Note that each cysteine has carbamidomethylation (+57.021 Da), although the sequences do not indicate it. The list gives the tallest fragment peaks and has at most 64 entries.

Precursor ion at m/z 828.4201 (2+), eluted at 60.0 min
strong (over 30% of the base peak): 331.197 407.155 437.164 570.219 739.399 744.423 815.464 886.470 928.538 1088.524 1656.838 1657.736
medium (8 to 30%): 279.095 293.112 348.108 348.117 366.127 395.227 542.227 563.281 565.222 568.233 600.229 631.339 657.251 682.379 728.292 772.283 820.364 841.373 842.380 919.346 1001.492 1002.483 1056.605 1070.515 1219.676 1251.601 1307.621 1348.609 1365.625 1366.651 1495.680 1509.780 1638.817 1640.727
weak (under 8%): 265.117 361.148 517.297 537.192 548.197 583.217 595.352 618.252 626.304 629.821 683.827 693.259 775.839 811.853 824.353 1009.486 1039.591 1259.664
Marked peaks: 279.095 [b2], 331.197 [y3], 348.117 [b3-H2O], 366.127 [b3], 437.164 [b4], 517.297 [y5], 600.229 [b5], 631.339 [y6], 728.292 [b6], 744.423 [y7], 815.464 [y8], 824.353 [b7-NH3], 841.373 [b7], 928.538 [y9], 1039.591 [y10-NH3], 1056.605 [y10], 1219.676 [y11], 1307.621 [b12-H2O]
Possible peptides:
  YDSAYQLAINSVPSK (99%)
Theoretical neutral mass: 1654.8203 Da
Precursor error: +3.3 ppm
Protein match: Beta-barrel assembly machine subunit BamD (SAMN05444388_104107, A0A1M5MAH7)
Organism: Flavobacterium johnsoniae
Order taken from the database: Y1-D2, S11-V12, P13-K15
Further peaks fit a co-eluting peptide: YENYSDFGSTVTFK, 2+, precursor 829.37. Ions: 293.112 [b2], 395.227 [y3], 407.155 [b3], 570.219 [b4], 657.251 [b5], 682.379 [y6], 739.399 [y7], 772.283 [b6], 886.470 [y8], 919.346 [b7], 1001.492 [y9], 1088.524 [y10], 1365.625 [y12]

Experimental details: This one is from Flavobacterium johnsoniae. Experimental condition: medium: CYE medium. The enzyme used for digestion was trypsin. Spectrometer: timsTOF Pro.